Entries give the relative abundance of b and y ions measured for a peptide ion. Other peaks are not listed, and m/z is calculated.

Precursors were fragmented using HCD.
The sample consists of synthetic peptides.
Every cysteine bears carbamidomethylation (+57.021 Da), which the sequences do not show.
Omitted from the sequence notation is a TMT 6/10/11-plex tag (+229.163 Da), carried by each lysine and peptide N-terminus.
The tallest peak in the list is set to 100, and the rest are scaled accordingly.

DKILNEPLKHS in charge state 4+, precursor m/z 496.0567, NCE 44
106.05 : 5 y1
243.11 : 36 y2
300.69 : 3 y3(2+)
345.20 : 46 b1
351.73 : 48 b2(2+)
357.23 : 2 y4(2+)
405.76 : 8 y5(2+)
408.27 : 83 b3(2+)
464.82 : 59 b4(2+)
521.84 : 100 b5(2+)
580.37 : 11 b9(3+)
586.36 : 55 b6(2+)
600.37 : 19 y3
634.88 : 19 b7(2+)
691.43 : 4 b8(2+)
702.46 : 5 b2
713.45 : 6 y4
810.50 : 7 y5
815.54 : 5 b3
1042.67 : 4 b5

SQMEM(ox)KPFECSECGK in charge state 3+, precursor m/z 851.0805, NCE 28
317.20 : 52 b1
376.28 : 38 y1
433.30 : 56 y2
445.26 : 52 b2
576.30 : 31 b3
593.33 : 89 y3
605.32 : 100 b6(2+)
653.85 : 9 b7(2+)
671.80 : 38 y9(2+)
705.34 : 60 b4
722.37 : 35 y4
727.38 : 36 b8(2+)
791.90 : 68 b9(2+)
809.40 : 63 y5
871.92 : 22 b10(2+)
915.44 : 9 b11(2+)
923.95 : 28 y11(2+)
969.43 : 63 y6
979.96 : 23 b12(2+)
1053.99 : 11 y13(2+)
1098.48 : 19 y7
1118.02 : 15 y14(2+)
1342.60 : 65 y9

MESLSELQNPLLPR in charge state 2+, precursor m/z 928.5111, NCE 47
175.12 : 76 y1
272.17 : 85 y2
361.21 : 66 b1
385.26 : 19 y3
490.25 : 83 b2
577.29 : 76 b3
595.39 : 37 y5
690.37 : 49 b4
709.44 : 9 y6
777.40 : 55 b5
906.44 : 100 b6
950.58 : 10 y8
1019.53 : 27 b7
1147.59 : 11 b8
1261.63 : 9 b9

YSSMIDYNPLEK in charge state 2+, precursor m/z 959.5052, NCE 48
376.28 : 61 y1
393.23 : 74 b1
480.27 : 65 b2
505.32 : 28 y2
567.30 : 100 b3
618.40 : 8 y3
698.34 : 49 b4
715.46 : 27 y4
811.42 : 12 b5
829.50 : 3 y5
926.45 : 63 b6
992.56 : 2 y6
1089.51 : 4 b7
1203.56 : 5 b8

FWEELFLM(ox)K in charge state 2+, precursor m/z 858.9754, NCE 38
376.28 : 56 y1
377.24 : 100 b1
523.31 : 9 y2
563.32 : 31 b2
636.40 : 7 y3
692.36 : 39 b3
783.46 : 5 y4
821.40 : 68 b4
896.55 : 4 y5
934.49 : 48 b5
1025.59 : 2 y6
1081.56 : 37 b6
1154.63 : 2 y7
1194.64 : 16 b7
1340.71 : 2 y8
1341.68 : 1 b8